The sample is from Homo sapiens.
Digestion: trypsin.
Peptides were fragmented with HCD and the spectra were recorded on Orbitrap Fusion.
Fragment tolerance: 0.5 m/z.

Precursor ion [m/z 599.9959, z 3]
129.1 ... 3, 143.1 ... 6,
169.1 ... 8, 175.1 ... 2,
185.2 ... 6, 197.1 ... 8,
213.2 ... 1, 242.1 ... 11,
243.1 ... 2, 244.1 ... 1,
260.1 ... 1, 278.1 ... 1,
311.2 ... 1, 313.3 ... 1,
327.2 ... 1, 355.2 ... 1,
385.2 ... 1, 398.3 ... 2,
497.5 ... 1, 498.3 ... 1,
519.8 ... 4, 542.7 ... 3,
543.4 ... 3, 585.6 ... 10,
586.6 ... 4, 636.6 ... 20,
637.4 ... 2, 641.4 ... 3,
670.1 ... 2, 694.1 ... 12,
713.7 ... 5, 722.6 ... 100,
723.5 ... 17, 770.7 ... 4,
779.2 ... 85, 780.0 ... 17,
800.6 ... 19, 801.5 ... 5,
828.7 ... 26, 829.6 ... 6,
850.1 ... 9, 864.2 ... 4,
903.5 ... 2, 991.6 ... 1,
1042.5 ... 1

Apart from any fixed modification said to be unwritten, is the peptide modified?
The answer is no.

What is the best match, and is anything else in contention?
AAVIGDVIRVYSGHQGR (confidence 0.99)

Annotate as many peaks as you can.
- 175.1: y(1)
- 641.4: y(6)
- 903.5: y(8)
- 636.6: y(11)++
- 694.1: y(12)++
- 722.6: y(13)++
- 779.2: y(14)++
- 519.8: y(14)+++
- 828.7: y(15)++
- 864.2: y(16)++
- 143.1: b(2)
- 242.1: b(3)

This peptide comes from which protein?
Nucleolar RNA helicase 2 (DDX21, Q9NR30), residues 424 to 440.

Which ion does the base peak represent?
Ion y(13)++ is the peak at m/z 722.6: the last 13 residues (GDVIRVYSGHQGR), charge 2+.

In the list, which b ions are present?
b2 and b3.